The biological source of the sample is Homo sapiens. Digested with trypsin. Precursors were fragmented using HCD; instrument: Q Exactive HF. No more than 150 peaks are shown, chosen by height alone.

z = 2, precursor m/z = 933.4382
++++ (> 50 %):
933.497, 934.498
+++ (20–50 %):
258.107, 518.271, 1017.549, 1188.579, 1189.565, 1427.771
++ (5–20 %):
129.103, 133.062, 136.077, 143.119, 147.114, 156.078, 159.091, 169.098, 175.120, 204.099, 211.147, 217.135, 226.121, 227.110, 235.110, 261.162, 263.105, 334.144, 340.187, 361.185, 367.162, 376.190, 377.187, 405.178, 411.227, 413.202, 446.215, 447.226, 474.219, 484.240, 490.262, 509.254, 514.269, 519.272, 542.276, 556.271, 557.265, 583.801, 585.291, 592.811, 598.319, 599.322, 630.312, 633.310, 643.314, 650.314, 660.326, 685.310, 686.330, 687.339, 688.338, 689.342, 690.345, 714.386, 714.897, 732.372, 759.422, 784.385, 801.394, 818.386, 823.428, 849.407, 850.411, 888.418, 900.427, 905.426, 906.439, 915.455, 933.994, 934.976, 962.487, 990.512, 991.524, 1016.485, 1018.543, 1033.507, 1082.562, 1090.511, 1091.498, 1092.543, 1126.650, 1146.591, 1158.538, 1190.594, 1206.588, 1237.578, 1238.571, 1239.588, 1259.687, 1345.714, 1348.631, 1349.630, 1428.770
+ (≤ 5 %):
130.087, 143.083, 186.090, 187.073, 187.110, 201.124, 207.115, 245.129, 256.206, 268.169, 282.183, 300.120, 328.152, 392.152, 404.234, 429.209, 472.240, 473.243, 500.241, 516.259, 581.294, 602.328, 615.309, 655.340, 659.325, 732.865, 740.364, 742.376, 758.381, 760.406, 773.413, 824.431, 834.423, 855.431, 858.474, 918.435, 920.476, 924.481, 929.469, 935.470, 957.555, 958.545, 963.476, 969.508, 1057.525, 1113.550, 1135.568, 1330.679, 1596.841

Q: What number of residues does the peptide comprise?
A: 16 residues in total.

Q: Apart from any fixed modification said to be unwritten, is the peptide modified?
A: Yes. Modification entry: carbamidomethylation on C6.

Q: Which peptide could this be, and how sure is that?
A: AADFLC[Carbamidomethyl]PELYTTAWAH
Match confidence: 99%

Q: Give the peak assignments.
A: 136.077 (Y immonium); 143.083 (b2); 156.078 (y1); 159.091 (W immonium); 227.110 (y2); 258.107 (b3); 377.187 (a4); 405.178 (b4); 413.202 (y3); 484.240 (y4); 500.241 (b5-H2O); 518.271 (b5); 519.272 (b5 isotope); 585.291 (y5); 686.330 (y6); 687.339 (y6 isotope); 849.407 (y7); 850.411 (y7 isotope); 962.487 (y8); 1091.498 (y9); 1188.579 (y10); 1348.631 (y11); 1349.630 (y11 isotope)